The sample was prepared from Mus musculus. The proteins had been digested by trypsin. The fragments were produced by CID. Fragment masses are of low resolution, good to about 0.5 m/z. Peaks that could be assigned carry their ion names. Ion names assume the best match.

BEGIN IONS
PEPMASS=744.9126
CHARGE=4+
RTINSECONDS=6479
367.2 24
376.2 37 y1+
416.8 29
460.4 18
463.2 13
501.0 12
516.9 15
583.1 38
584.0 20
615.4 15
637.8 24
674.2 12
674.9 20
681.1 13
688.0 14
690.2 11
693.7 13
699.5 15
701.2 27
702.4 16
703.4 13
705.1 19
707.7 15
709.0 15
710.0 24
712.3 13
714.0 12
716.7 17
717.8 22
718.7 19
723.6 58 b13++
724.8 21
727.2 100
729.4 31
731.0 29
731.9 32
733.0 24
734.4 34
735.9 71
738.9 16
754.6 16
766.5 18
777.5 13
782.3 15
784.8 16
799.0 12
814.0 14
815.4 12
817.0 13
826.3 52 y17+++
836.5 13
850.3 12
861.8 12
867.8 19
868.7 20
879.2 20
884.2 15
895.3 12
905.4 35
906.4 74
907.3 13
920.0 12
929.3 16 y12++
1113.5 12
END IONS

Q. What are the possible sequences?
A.
#1 [Acetyl]-SQDGASQFQEVILQELELSVK[TMT6plex]K[TMT6plex]: almost certain, 99%

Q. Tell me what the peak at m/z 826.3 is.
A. That's y17+++ at m/z 826.3, in other words the last 17 residues (SQFQEVILQELELSVKK), charge 3+.

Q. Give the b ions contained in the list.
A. b13.

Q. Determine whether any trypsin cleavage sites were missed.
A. The number of missed sites is 1: after K21.